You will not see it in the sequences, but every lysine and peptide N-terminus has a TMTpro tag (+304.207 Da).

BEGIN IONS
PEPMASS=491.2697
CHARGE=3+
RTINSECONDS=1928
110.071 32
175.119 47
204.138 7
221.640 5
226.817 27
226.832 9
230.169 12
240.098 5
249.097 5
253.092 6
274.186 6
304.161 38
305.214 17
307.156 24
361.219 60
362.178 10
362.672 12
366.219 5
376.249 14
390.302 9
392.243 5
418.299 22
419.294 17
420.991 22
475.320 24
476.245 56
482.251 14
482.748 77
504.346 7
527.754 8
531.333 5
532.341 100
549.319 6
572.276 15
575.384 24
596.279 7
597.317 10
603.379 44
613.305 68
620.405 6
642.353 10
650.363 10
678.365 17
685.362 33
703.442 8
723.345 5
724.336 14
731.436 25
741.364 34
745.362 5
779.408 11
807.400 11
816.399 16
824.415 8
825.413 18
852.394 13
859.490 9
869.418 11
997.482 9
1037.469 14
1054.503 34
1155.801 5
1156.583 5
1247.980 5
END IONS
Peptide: LGGAQQHDSVR - 0.99
Calculated mass: 1470.7864 Da
Matched intensity: 62%
Cleavages seen: 10 of 10
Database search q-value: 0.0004
Precursor neutral mass: 1470.787 Da
Peaks accounted for:
* 175.119 = y1
* 274.186 = y2
* 361.219 = y3
* 476.245 = y4
* 613.305 = y5
* 307.156 = y5++
* 741.364 = y6
* 869.418 = y7
* 997.482 = y9
* 1054.503 = y10
* 527.754 = y10++
* 418.299 = b1
* 475.320 = b2
* 532.341 = b3
* 603.379 = b4
* 731.436 = b5
* 859.490 = b6
* 596.279 = y5-NH3
* 723.345 = y6-H2O
* 724.336 = y6-NH3
* 362.178 = y6-H2O++
* 362.672 = y6-NH3++
* 852.394 = y7-NH3
* 1037.469 = y10-NH3
* 390.302 = a1
* 504.346 = a3
* 575.384 = a4
* 703.442 = a5
* 253.092 = HD internal
* 110.071 = immonium H
* 305.214 = whole tag

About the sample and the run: Enzymatic digestion was performed using trypsin. Data were collected on Orbitrap Fusion Lumos.